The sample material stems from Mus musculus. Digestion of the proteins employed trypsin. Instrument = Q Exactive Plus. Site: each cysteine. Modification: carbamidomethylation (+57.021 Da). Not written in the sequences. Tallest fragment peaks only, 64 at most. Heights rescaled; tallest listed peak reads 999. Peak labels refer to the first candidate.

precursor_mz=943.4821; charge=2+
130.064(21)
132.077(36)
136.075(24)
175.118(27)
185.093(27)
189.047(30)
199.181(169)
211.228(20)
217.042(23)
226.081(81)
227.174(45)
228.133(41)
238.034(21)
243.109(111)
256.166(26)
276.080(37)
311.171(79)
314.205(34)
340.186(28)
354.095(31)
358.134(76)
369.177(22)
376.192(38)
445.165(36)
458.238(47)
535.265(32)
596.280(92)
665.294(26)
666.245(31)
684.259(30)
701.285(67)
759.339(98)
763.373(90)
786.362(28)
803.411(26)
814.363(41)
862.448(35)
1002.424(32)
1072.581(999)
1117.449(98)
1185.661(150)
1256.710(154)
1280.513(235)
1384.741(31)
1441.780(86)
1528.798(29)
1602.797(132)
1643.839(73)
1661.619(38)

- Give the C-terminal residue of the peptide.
  Arginine, written R.

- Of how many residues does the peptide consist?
  Its length is 17 residues.

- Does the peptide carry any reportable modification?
  None to report.

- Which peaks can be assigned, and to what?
  y1 +R = 175.118, y4 +SCI = 535.265, y6 +VE = 763.373, y7 +V = 862.448, y9 +PL = 1072.581, y10 +I = 1185.661, y11 +A = 1256.710, y12 +Q = 1384.741, y13 +G = 1441.780, y14 +S = 1528.798, y15 +D = 1643.839, b2 +NQ = 243.109, b3 +D = 358.134, b4 +S = 445.165, b7 +GQA = 701.285, b8 +I = 814.363, b2-NH3 = 226.081, b7-NH3 = 684.259

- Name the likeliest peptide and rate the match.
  {"NQDSGQAIPLVVESCIR": "very likely, 90%"}

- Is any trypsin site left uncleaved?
  It has none.